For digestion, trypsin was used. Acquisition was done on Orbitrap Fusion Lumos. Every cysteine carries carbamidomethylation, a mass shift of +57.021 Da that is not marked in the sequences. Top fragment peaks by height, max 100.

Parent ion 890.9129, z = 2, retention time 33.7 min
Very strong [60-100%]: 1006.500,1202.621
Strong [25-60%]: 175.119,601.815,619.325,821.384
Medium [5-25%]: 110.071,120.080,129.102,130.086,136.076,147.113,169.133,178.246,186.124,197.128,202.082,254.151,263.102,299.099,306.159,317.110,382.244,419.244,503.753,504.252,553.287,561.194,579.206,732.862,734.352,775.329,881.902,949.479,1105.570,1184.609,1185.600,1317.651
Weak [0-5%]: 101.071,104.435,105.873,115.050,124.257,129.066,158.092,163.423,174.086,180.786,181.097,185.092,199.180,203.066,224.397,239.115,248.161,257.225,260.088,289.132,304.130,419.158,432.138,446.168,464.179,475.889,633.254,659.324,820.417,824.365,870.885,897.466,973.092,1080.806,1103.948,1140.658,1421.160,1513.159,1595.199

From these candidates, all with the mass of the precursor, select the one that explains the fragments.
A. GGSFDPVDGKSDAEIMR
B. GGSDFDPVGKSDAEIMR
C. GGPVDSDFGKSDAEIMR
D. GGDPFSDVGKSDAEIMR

The answer is GGSDFDPVGKSDAEIMR, option B.

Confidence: near certain, 99%
Labelled peaks:
- b2, 115.050
- immonium F, 120.080
- y1-NH3, 158.092
- PV-CO internal, 169.133
- a3, 174.086
- y1, 175.119
- GK internal, 186.124
- PV internal, 197.128
- b3, 202.082
- SD internal, 203.066
- PVG internal, 254.151
- GSD internal, 260.088
- DF internal, 263.102
- y2-NH3, 289.132
- b4-H2O, 299.099
- y2, 306.159
- b4, 317.110
- PVGK internal, 382.244
- y3, 419.244
- b5-H2O, 446.168
- b5, 464.179
- y9++, 503.753
- y9++ M+1, 504.252
- y10++, 553.287
- b6-H2O, 561.194
- b6, 579.206
- y11++, 601.815
- y5, 619.325
- y12++, 659.324
- y13++, 732.862
- y6, 734.352
- b8, 775.329
- y7, 821.384
- precursor-H2O++, 881.902
- y8, 949.479
- y9, 1006.500
- y10, 1105.570
- y11-H2O, 1184.609
- y11-NH3, 1185.600
- y11, 1202.621
- y12, 1317.651